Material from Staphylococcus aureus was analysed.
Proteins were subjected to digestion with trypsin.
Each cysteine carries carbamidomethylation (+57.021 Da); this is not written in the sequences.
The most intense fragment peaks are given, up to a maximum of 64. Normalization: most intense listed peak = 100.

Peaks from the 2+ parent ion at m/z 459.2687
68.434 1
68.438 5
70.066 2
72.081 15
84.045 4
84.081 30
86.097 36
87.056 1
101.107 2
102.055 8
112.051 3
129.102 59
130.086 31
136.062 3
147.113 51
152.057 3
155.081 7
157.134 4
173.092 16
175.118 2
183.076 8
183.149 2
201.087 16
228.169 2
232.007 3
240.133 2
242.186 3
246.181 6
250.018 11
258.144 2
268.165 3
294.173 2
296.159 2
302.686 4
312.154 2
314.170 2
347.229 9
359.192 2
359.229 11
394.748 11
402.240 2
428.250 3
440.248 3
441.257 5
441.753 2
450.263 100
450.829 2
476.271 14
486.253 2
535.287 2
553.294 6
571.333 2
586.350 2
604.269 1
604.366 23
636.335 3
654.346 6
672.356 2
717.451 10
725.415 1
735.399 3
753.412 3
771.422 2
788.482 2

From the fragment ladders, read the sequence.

The precursor has m/z 459.2687 and charge 2+, which gives a neutral mass of 916.523 Da.

y series, reading in from the C-terminus, initial value water plus a proton (19.018):
y1 147.113: +128.095 = K
y2 246.181: +99.068 = V
y3 347.229: +101.048 = T
y4 476.271: +129.042 = E
y5 604.366: +128.095 = K
y6 717.451: +113.085 = L/I
y7 788.482: +71.031 = A
Difference between MH+ and the last y ion: 129.05 = E

b-ion ladder, read starting at the N-terminus, from a single proton (1.007):
b2 201.087: +200.080 = a gap (could be A + E, in either order)
b3 314.170: +113.083 = L/I
b 672.356: +358.186 = an unresolved gap
b 771.422: +99.066 = V
Difference between MH+ less water and the last b ion: 128.10 = K

The peptide assignment is EAIKETVK, for which the calculated mass is 916.523 Da. The masses do not tell L from I, so that choice is not read from the ladders.

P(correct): 0.99
What each peak is: 450.263 -> p-H2O 2+, 129.102 -> y1-H2O, 147.113 -> y1, 86.097 -> immonium L/I, 130.086 -> y1-NH3, 84.081 -> immonium K-NH3, 604.366 -> y5, 201.087 -> b2, 173.092 -> a2, 72.081 -> immonium V, 476.271 -> y4, 359.229 -> y6 2+, 394.748 -> y7 2+, 717.451 -> y6, 347.229 -> y3, 183.076 -> b2-H2O, 102.055 -> a1, 553.294 -> b5-H2O, 654.346 -> b6-H2O, 246.181 -> y2, 302.686 -> y5 2+, 84.045 -> immonium E-H2O, 753.412 -> b7-H2O, 242.186 -> IK internal, 294.173 -> y5-NH3 2+, 258.144 -> KE internal, 101.107 -> immonium K, 314.170 -> b3, 672.356 -> b6, 586.350 -> y5-H2O, 296.159 -> b3-H2O, 771.422 -> b7, 359.192 -> KET internal, 240.133 -> KE-H2O internal, 788.482 -> y7, 228.169 -> y2-H2O